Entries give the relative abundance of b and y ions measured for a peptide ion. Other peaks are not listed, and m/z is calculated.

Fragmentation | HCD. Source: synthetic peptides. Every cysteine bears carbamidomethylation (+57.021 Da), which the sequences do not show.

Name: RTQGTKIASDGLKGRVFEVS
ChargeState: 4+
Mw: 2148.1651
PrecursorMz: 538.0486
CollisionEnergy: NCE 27
peaks:
  106.050: 30  # y1
  205.118: 12  # y2
  386.215: 2  # b3
  393.235: 8  # b7++
  428.754: 3  # b8++
  443.236: 3  # b4
  461.261: 9  # y8++
  493.272: 5  # y14+++
  529.783: 40  # b10++
  535.970: 3  # y15+++
  544.284: 13  # b5
  546.314: 27  # y10++
  558.294: 8  # b11++
  606.011: 5  # b17+++
  614.836: 8  # b12++
  647.344: 3  # y12++
  649.025: 100  # b18+++
  682.048: 36  # b19+++
  682.862: 14  # y13++
  707.394: 6  # b14++
  739.404: 11  # y14++
  793.420: 8  # y7
  803.452: 3  # y15++
  973.034: 3  # b18++

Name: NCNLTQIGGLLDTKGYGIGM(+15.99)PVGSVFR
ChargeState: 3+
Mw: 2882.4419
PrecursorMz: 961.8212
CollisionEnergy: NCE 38
peaks:
  175.119: 16  # y1
  275.081: 100  # b2
  322.187: 8  # y2
  381.219: 1  # y7++
  389.124: 50  # b3
  421.256: 6  # y3
  502.208: 21  # b4
  508.288: 7  # y4
  565.309: 24  # y5
  603.255: 4  # b5
  664.378: 4  # y6
  731.314: 2  # b6
  742.390: 6  # y14++
  761.430: 55  # y7
  792.914: 2  # y15++
  793.404: 3  # b15++
  850.427: 1  # y16++
  908.466: 2  # y8
  965.487: 11  # y9
  1020.533: 2  # y20++
  1078.571: 2  # y10
  1135.593: 8  # y11
  1191.628: 1  # y23++
  1298.656: 3  # y12
  1355.678: 10  # y13
  1483.773: 2  # y14
  1584.820: 1  # y15
  1585.800: 1  # b15
  1699.847: 1  # y16

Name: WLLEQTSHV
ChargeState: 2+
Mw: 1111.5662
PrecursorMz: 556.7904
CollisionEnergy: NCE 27
peaks:
  118.086: 1  # y1
  255.145: 19  # y2
  300.171: 38  # b2
  342.177: 5  # y3
  407.209: 3  # y7++
  413.255: 5  # b3
  443.225: 8  # y4
  463.751: 1  # y8++
  542.297: 2  # b4
  571.283: 10  # y5
  670.356: 1  # b5
  700.326: 29  # y6
  813.410: 100  # y7
  926.494: 22  # y8

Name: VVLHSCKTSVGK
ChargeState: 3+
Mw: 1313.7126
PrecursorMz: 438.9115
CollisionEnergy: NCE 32
peaks:
  147.113: 14  # y1
  199.144: 29  # b2
  204.134: 37  # y2
  246.145: 2  # y5++
  303.203: 11  # y3
  390.235: 15  # y4
  433.724: 9  # y8++
  491.282: 19  # y5
  502.253: 100  # y9++
  506.766: 2  # b9++
  558.795: 60  # y10++
  608.329: 36  # y11++
  619.377: 6  # y6
  779.408: 14  # y7
  866.440: 64  # y8
  1003.499: 9  # y9
  1012.524: 2  # b9

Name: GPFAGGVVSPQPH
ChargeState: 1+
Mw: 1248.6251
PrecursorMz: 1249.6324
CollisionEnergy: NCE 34
peaks:
  155.081: 3  # b2
  156.077: 16  # y1
  253.130: 100  # y2
  302.150: 6  # b3
  373.187: 6  # b4
  381.188: 3  # y3
  430.208: 5  # b5
  478.241: 28  # y4
  487.230: 7  # b6
  565.273: 23  # y5
  586.298: 11  # b7
  664.341: 6  # y6
  685.367: 6  # b8
  763.410: 2  # y7
  772.399: 6  # b9
  820.431: 3  # y8
  869.452: 2  # b10
  877.453: 6  # y9
  948.490: 2  # y10
  997.510: 5  # b11
  1095.558: 2  # y11

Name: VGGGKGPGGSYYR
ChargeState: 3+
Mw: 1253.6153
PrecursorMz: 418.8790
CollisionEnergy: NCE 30
peaks:
  136.074: 13  # Y immonium
  157.097: 7  # b2
  175.119: 15  # y1
  338.182: 3  # y2
  400.190: 6  # y7++
  428.701: 1  # y8++
  492.749: 12  # y9++
  501.246: 5  # y3
  521.259: 7  # y10++
  540.759: 4  # b12++
  549.770: 13  # y11++
  578.281: 67  # y12++
  588.278: 4  # y4
  645.299: 5  # y5
  702.321: 11  # y6
  799.373: 61  # y7
  856.395: 100  # y8

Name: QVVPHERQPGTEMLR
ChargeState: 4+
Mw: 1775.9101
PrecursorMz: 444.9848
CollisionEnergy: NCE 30
peaks:
  175.119: 47  # y1
  210.125: 14  # y3++
  228.134: 3  # b2
  288.203: 49  # y2
  402.208: 15  # y7++
  419.243: 94  # y3
  451.895: 65  # y11+++
  484.246: 100  # y12+++
  544.287: 23  # y9++
  548.286: 52  # y4
  550.291: 3  # y14+++
  608.809: 76  # y10++
  649.334: 29  # y5
  677.338: 51  # y11++
  706.355: 11  # y6
  725.865: 71  # y12++
  775.399: 8  # y13++
  803.408: 16  # y7

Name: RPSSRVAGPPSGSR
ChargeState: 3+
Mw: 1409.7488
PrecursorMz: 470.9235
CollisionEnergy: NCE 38
peaks:
  175.119: 42  # y1
  292.667: 18  # b5++
  300.659: 19  # y6++
  319.172: 9  # y3
  406.230: 24  # b8++
  428.225: 8  # b4
  503.257: 53  # y5
  546.799: 13  # b11++
  575.310: 18  # b12++
  579.305: 12  # y12++
  600.310: 22  # y6
  618.826: 10  # b13++
  627.831: 100  # y13++
  657.331: 20  # y7
  728.369: 24  # y8
  827.437: 13  # y9

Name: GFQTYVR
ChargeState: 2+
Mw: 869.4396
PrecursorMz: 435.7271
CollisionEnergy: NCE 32
peaks:
  175.119: 43  # y1
  205.097: 19  # b2
  269.653: 1  # y4++
  274.187: 21  # y2
  333.156: 2  # b3
  333.682: 1  # y5++
  434.203: 1  # b4
  437.251: 35  # y3
  538.298: 92  # y4
  666.357: 100  # y5

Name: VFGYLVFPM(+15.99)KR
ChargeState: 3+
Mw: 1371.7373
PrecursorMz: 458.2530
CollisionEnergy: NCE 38
peaks:
  175.119: 49  # y1
  247.144: 22  # b2
  274.155: 25  # y4++
  303.214: 17  # y2
  304.166: 15  # b3
  347.689: 19  # y5++
  397.223: 3  # y6++
  450.249: 8  # y3
  453.765: 3  # y7++
  467.229: 3  # b4
  535.297: 7  # y8++
  547.302: 100  # y4
  563.807: 2  # y9++
  580.313: 2  # b5
  694.370: 86  # y5
  793.439: 58  # y6
  906.523: 16  # y7

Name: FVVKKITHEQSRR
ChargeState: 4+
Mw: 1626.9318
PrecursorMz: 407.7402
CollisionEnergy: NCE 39
peaks:
  175.119: 38  # y1
  247.144: 10  # b2
  271.476: 3  # y6+++
  273.659: 5  # y4++
  305.158: 1  # y7+++
  331.220: 1  # y2
  338.180: 8  # y5++
  346.213: 1  # b3
  385.551: 3  # y9+++
  406.710: 26  # y6++
  418.252: 2  # y3
  428.249: 11  # y10+++
  457.234: 47  # y7++
  461.272: 2  # y11+++
  513.776: 69  # y8++
  546.311: 7  # y4
  577.823: 100  # y9++
  641.871: 40  # y10++
  675.353: 5  # y5
  691.405: 6  # y11++
  812.412: 2  # y6
  913.460: 3  # y7
  1026.544: 1  # y8

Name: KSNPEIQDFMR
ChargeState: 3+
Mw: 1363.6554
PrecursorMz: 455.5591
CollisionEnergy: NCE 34
peaks:
  175.119: 100  # y1
  214.119: 2  # b4++
  216.134: 5  # b2
  278.640: 3  # b5++
  306.159: 21  # y2
  330.177: 38  # b3
  427.230: 22  # b4
  453.228: 54  # y3
  556.273: 57  # b5
  568.255: 67  # y4
  669.357: 16  # b6
  696.313: 47  # y5
  809.397: 16  # y6
  912.442: 2  # b8

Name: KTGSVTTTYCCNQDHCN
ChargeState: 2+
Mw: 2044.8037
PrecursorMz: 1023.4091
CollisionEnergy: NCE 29
peaks:
  230.150: 15  # b2
  293.091: 44  # y2
  430.150: 78  # y3
  473.272: 50  # b5
  545.177: 39  # y4
  574.320: 56  # b6
  673.236: 14  # y5
  675.367: 42  # b7
  776.415: 21  # b8
  787.277: 18  # y12++
  787.279: 18  # y6
  877.367: 92  # b15++
  939.478: 29  # b9
  947.309: 19  # y7
  957.382: 100  # b16++
  1107.340: 53  # y8
  1270.403: 57  # y9
  1371.451: 35  # y10
  1472.499: 24  # y11

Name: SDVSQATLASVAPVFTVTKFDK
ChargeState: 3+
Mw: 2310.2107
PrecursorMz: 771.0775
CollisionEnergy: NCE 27
peaks:
  147.113: 12  # y1
  203.066: 29  # b2
  302.135: 49  # b3
  389.167: 25  # b4
  409.208: 9  # y3
  588.262: 18  # b6
  591.332: 33  # y10++
  626.850: 23  # y11++
  719.901: 42  # y13++
  755.419: 65  # y14++
  811.961: 43  # y15++
  862.485: 100  # y16++
  873.431: 10  # b9
  898.004: 88  # y17++
  962.033: 38  # y18++
  985.535: 16  # y8
  1005.549: 83  # y19++
  1181.656: 85  # y10
  1252.694: 45  # y11
  1351.762: 15  # y12
  1438.794: 17  # y13